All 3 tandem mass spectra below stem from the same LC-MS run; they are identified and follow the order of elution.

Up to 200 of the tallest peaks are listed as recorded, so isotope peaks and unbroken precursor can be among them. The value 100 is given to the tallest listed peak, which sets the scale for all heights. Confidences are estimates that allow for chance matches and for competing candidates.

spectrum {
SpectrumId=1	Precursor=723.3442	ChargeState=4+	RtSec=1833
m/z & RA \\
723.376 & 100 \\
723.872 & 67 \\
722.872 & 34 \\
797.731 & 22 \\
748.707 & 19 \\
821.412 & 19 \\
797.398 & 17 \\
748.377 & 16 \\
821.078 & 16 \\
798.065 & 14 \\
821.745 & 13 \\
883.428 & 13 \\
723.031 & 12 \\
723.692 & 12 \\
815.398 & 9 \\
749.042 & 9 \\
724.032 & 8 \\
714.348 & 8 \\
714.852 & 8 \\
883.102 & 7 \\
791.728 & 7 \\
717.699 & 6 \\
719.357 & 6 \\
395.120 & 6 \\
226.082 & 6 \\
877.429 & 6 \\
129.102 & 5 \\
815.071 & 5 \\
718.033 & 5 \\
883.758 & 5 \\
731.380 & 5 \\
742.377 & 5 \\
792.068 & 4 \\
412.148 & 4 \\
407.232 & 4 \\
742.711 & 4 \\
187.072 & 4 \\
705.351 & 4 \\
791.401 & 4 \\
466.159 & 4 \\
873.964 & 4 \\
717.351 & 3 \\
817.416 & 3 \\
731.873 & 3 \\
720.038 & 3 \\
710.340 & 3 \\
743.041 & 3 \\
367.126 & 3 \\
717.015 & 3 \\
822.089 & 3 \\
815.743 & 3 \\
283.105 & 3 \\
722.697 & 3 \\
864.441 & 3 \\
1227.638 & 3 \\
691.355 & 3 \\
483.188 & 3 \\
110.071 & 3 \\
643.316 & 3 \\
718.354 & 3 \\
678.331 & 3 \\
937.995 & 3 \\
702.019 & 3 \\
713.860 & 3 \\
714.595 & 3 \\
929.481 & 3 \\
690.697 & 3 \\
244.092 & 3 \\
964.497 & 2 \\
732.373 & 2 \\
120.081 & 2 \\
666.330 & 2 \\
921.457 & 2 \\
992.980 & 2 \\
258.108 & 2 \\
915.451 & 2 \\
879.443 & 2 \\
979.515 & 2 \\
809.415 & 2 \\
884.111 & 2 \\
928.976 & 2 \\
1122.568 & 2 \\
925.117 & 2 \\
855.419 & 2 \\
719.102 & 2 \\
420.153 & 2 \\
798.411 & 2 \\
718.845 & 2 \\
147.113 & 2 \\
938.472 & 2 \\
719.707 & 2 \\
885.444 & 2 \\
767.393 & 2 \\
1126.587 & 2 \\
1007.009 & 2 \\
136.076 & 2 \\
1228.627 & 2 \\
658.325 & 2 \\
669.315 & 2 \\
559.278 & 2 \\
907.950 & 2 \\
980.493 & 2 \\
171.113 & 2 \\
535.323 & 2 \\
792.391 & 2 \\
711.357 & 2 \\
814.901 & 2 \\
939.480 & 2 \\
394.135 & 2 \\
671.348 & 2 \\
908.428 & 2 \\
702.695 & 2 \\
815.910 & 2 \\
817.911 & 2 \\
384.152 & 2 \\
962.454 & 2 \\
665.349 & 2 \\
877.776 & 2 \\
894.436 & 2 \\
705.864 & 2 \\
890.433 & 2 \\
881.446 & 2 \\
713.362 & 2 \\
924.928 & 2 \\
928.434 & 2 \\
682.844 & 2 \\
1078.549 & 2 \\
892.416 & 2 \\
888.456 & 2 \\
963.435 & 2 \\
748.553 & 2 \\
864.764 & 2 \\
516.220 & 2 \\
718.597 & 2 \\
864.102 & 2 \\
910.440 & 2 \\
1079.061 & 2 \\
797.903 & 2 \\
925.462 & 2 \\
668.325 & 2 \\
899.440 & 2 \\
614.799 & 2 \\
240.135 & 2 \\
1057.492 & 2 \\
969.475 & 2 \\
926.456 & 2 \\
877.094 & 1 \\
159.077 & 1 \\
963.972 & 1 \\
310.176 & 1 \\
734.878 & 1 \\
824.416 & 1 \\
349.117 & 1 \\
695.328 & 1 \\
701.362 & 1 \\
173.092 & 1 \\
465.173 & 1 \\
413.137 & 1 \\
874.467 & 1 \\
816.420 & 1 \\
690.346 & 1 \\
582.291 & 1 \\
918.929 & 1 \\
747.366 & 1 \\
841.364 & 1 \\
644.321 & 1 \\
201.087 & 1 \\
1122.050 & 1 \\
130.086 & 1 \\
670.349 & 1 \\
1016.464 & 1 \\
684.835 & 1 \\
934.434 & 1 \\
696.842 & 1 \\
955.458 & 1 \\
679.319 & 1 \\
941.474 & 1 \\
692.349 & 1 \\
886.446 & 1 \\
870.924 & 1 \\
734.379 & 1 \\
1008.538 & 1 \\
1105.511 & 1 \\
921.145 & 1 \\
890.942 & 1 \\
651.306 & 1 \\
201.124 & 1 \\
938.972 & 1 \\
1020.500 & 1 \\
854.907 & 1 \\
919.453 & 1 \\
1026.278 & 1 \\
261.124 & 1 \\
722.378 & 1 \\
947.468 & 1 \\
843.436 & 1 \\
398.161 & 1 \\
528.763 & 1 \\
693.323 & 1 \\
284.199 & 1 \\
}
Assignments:
- y1 +K, 147.113
- y2 +Y, 310.176
- y3 +P, 407.232
- y4 +K, 535.323
- y8, 979.515
- y9 +F, 1126.587
- y10 +T, 1227.638
- y11++ +H, 682.844
- y12++ +P, 731.380
- y14++ +TA, 817.416
- y15++ +L, 873.964
- y16++ +Q, 937.995
- y17+++ +H, 671.348
- y18+++ +G, 690.346
- y19++ +S, 1078.549
- y19+++, 719.357
- y20++ +S, 1122.050
- y20+++, 748.377
- y21+++ +F, 797.398
- y22+++ +A, 821.078
- y23+++ +E, 864.102
- y24+++ +G, 883.102
- b2 +EN, 244.092
- y1-H2O, 129.102
- y1-NH3, 130.086
- y16-H2O++, 928.976
- b2-H2O, 226.082
- b3-H2O, 283.105
- b4-H2O, 412.148
- b4-NH3, 413.137
- b5-H2O, 483.188
- b21-NH3++, 1105.511
- precursor-H2O++++, 718.845
- precursor-NH3++++, 719.102
- int. GEA, 258.108
- immonium H, 110.071
- immonium F, 120.081
- immonium Y, 136.076
- y20+++ isotope, 748.707
- y20+++ 2nd isotope, 749.042
- y21+++ isotope, 797.731
- y21+++ 2nd isotope, 798.065
- y14++ isotope, 817.911
- y22+++ isotope, 821.412
- y22+++ 2nd isotope, 821.745
- y23+++ isotope, 864.441
- y15++ isotope, 874.467
- y16-H2O++ isotope, 929.481
First choice: ENGEAFSSGHQLTAPHTFESVEKPYK, secure, 99%
Monoisotopic mass: 2889.3570 Da | Order taken from the database: E1-N2, T13-A14, E19-E22

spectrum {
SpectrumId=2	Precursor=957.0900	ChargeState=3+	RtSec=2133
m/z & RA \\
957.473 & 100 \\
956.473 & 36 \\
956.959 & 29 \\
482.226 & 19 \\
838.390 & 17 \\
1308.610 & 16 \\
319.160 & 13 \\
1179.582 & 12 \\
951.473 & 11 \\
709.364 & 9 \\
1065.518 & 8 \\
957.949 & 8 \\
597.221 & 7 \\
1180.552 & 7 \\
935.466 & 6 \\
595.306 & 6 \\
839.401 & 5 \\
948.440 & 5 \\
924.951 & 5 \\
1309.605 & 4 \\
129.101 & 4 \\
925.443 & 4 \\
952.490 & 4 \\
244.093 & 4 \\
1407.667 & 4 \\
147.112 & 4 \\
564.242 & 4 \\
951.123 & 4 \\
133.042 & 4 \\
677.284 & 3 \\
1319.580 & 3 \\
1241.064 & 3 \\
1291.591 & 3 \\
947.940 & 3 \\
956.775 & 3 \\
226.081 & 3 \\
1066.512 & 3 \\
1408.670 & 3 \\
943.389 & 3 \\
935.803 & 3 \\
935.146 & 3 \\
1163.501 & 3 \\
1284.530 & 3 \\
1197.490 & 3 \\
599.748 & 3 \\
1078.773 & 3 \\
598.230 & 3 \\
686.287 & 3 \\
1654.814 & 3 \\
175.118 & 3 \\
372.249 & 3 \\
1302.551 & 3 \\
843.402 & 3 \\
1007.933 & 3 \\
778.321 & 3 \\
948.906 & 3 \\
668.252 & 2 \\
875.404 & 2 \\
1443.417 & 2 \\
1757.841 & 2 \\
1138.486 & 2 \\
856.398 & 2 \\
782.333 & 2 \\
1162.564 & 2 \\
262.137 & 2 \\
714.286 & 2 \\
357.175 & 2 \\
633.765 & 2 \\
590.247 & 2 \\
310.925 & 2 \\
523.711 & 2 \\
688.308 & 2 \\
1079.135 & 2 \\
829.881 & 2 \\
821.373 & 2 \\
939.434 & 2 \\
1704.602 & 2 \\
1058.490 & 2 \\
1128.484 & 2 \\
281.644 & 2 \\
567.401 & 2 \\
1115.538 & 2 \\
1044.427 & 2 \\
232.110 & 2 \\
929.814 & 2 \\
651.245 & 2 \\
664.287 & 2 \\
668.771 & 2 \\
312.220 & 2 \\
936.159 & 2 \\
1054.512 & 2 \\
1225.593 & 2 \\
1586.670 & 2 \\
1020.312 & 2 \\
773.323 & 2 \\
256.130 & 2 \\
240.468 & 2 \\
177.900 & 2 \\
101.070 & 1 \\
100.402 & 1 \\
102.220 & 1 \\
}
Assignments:
- y1 +K, 147.112
- y2 +D, 262.137
- y3 +G, 319.160
- y4 +Y, 482.226
- y5 +I, 595.306
- y7 +EN, 838.390
- y8 +I, 951.473
- y9 +N, 1065.518
- y11 +EN, 1308.610
- y12 +V, 1407.667
- b2 +EN, 244.093
- b12, 1302.551
- y1-H2O, 129.101
- y7-NH3, 821.373
- y11-NH3, 1291.591
- b2-H2O, 226.081
- b5-H2O, 597.221
- b6-H2O, 668.252
- b11-H2O, 1197.490
- b11-NH3++, 599.748
- b12-H2O, 1284.530
- b18-NH3++, 1007.933
- int. NIE, 357.175
- immonium Q, 101.070
- immonium C(cam), 133.042
- b5-H2O isotope, 598.230
- y7 isotope, 839.401
- y9 isotope, 1066.512
- y11 isotope, 1309.605
- y12 isotope, 1408.670
First choice: ENQNEAKENSASC(+57.02)VENNIENIYGDK, secure, 99%
Monoisotopic mass: 2868.2468 Da | Order taken from the database: E1-N2, Q3-S12, E15-N16, E19-N20

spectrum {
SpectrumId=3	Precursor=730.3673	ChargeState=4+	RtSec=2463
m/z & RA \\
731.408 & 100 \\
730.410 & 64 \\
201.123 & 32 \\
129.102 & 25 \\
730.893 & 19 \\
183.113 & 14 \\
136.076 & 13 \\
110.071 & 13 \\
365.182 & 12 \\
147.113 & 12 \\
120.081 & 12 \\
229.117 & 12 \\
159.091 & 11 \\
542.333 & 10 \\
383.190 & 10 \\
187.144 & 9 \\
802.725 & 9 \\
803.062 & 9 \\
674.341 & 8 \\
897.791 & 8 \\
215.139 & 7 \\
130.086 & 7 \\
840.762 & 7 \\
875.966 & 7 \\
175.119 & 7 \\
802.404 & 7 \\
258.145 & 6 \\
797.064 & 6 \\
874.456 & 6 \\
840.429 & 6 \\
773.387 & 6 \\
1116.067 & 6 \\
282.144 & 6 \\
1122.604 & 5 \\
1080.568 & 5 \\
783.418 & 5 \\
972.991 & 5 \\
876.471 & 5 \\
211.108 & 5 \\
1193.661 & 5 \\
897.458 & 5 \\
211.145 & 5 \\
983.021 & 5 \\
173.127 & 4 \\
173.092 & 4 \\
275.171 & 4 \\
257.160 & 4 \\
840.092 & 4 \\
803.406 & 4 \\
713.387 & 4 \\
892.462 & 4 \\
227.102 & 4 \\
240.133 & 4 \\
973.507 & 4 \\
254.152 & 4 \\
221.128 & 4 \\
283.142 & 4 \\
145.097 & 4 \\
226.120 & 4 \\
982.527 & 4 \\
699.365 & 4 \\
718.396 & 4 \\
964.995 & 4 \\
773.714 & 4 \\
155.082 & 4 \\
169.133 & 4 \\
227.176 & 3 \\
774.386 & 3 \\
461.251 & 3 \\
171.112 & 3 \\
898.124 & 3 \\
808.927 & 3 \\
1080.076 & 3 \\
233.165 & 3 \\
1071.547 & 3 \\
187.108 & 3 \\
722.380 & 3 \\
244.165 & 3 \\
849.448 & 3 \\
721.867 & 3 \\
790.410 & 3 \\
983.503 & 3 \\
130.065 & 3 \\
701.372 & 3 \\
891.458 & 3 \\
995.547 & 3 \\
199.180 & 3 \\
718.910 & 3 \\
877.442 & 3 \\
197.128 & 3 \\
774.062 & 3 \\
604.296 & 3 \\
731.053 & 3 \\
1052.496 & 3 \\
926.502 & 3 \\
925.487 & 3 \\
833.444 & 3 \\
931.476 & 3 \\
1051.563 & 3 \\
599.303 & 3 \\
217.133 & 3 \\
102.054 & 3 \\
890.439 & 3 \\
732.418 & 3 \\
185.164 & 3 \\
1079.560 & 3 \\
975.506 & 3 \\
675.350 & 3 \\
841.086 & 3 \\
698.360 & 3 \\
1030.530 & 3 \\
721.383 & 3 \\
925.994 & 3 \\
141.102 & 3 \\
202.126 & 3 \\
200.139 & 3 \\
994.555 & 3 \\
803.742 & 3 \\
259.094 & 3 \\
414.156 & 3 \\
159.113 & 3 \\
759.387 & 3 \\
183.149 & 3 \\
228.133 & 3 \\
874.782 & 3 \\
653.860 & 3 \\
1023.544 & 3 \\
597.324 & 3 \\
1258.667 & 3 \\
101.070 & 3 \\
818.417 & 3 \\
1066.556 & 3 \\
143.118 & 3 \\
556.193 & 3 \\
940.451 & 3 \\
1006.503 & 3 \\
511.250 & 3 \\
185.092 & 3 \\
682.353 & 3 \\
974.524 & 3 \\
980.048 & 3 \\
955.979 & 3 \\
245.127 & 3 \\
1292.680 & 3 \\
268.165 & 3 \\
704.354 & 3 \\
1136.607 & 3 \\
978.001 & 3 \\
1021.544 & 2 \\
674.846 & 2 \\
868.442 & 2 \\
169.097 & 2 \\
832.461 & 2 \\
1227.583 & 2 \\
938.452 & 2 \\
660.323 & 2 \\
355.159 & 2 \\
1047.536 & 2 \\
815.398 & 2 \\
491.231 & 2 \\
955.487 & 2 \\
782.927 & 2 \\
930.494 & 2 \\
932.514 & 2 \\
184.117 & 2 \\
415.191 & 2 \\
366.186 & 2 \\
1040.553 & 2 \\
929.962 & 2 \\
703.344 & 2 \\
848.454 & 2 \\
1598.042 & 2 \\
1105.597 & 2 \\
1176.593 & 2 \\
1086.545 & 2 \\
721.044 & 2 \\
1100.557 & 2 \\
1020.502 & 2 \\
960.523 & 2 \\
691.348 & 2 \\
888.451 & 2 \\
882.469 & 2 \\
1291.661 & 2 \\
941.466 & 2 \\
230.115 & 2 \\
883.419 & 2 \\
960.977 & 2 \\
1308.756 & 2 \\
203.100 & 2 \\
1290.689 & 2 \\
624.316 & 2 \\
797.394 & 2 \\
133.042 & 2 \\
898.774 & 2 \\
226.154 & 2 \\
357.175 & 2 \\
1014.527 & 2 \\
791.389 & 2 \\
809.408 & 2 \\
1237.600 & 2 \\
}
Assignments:
- y1 +K, 147.113
- y2 +Q, 275.171
- y3 +W, 461.251
- y4 +Y, 624.316
- y7 +TRI, 994.555
- y8 +Q, 1122.604
- y9 +A, 1193.661
- y9++, 597.324
- y10++ +L, 653.860
- y11++ +E, 718.396
- y12++ +E, 782.927
- y13++ +V, 832.461
- y14++ +S, 875.966
- y15++ +V, 925.487
- y16++ +N, 982.527
- y18++ +GH, 1079.560
- y19+++ +C(+57.02), 773.387
- y20+++ +S, 802.404
- y21+++ +L, 840.092
- y23+++ +AT, 897.458
- y24+++ +V, 930.494
- b2 +EV, 229.117
- y1-H2O, 129.102
- y1-NH3, 130.086
- y2-H2O, 257.160
- y2-NH3, 258.145
- y8-NH3, 1105.597
- y16-H2O++, 973.507
- b2-H2O, 211.108
- b3-H2O, 282.144
- b4-H2O, 383.190
- a1, 102.054
- a2, 201.123
- immonium Q, 101.070
- immonium H, 110.071
- immonium C(cam), 133.042
- immonium Y, 136.076
- immonium W, 159.091
- a2 isotope, 202.126
- y19+++ isotope, 773.714
- y21+++ isotope, 840.429
- y21+++ 2nd isotope, 840.762
- y14++ isotope, 876.471
- y23+++ isotope, 897.791
- y23+++ 2nd isotope, 898.124
- y15++ isotope, 925.994
- y15++ 2nd isotope, 926.502
- y16++ isotope, 983.021
First choice: EVATLSC(+57.02)GHNVSVEELAQTRIYWQK, secure, 99%
Monoisotopic mass: 2917.4392 Da | Order taken from the database: A3-T4, G8-H9, T19-I21

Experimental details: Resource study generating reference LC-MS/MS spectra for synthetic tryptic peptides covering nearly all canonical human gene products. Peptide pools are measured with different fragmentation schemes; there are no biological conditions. The sample: run type: standard. Fragmentation | HCD. The peptides are synthetic standards.